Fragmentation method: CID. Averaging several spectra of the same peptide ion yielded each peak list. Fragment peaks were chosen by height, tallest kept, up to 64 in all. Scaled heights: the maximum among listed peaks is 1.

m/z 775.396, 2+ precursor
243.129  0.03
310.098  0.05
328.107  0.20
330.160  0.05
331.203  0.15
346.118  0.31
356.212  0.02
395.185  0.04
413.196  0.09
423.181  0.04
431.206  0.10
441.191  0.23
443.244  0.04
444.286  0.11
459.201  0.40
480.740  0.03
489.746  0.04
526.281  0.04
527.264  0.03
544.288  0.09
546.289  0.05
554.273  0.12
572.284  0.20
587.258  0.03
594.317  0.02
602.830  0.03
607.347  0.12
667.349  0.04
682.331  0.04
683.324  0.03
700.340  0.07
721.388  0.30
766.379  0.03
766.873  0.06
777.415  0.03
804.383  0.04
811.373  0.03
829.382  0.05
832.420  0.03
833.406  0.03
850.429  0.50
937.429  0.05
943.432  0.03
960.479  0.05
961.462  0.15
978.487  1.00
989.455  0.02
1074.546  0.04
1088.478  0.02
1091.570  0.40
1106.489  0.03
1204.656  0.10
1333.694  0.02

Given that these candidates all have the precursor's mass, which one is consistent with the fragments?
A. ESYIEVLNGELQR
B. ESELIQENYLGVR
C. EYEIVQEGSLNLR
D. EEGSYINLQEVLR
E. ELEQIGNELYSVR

Choice B, ESELIQENYLGVR.

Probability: 0.99
Marked peaks: 243.13 is internal EL; 328.11 is b3-H2O; 330.16 is internal SEL; 331.20 is y3; 346.12 is b3; 356.21 is internal ELI; 431.21 is a4; 441.19 is b4-H2O; 443.24 is internal SELI; 444.29 is y4; 459.20 is b4; 480.74 is y8-H2O^2; 489.75 is y8^2; 544.29 is a5; 546.29 is y9^2; 554.27 is b5-H2O; 572.28 is b5; 594.32 is y10-NH3^2; 602.83 is y10^2; 607.35 is y5; 667.35 is y11^2; 682.33 is b6-H2O; 683.32 is b6-H2O iso1; 700.34 is b6; 721.39 is y6; 766.38 is precursor-H2O^2; 766.87 is precursor-NH3^2; 811.37 is b7-H2O; 829.38 is b7; 832.42 is y7-H2O; 833.41 is y7-NH3; 850.43 is y7; 943.43 is b8; 960.48 is y8-H2O; 961.46 is y8-NH3; 978.49 is y8; 1074.55 is y9-NH3; 1088.48 is b9-H2O; 1091.57 is y9; 1106.49 is b9; 1204.66 is y10; 1333.69 is y11